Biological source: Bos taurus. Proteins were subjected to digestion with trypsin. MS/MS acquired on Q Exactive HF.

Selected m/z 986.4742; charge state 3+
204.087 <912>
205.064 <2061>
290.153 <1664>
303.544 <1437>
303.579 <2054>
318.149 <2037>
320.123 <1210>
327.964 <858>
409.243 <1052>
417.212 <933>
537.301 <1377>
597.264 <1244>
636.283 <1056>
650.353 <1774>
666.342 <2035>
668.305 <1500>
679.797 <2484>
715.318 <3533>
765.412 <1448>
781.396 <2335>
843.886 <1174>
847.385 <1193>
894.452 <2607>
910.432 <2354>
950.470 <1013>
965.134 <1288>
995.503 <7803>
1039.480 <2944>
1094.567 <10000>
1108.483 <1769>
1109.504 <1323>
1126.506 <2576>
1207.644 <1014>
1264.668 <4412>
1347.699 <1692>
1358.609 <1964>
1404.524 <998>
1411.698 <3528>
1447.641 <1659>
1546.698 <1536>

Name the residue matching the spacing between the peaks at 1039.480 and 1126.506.
The peaks are 87.026 apart, matching serine (S) with residue mass 87.032.

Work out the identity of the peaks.
* 409.24 = y3
* 537.30 = y4
* 666.34 = y5
* 765.41 = y6
* 894.45 = y7
* 995.50 = y8
* 1094.57 = y9
* 1207.64 = y10
* 1264.67 = y11
* 1411.70 = y12
* 597.26 = b6
* 668.31 = b7
* 781.40 = b8
* 910.43 = b9
* 1039.48 = b10
* 1126.51 = b11
* 1447.64 = b14
* 1546.70 = b15
* 1108.48 = b11-18
* 1358.61 = b13-18
* 965.13 = p-64^3
* 205.06 = internal-M[+15.9949]G
* 318.15 = internal-AVM[+15.9949]
* 417.21 = internal-VM[+15.9949]GI

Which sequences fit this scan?
MPDGPVALEESYSAVM[+15.9949]GIVTEVEQYVK
Estimated probability: 0.98

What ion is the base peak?
The peak at m/z 1094.567 belongs to y9, i.e. the last 9 residues (VTEVEQYVK), charge 1+.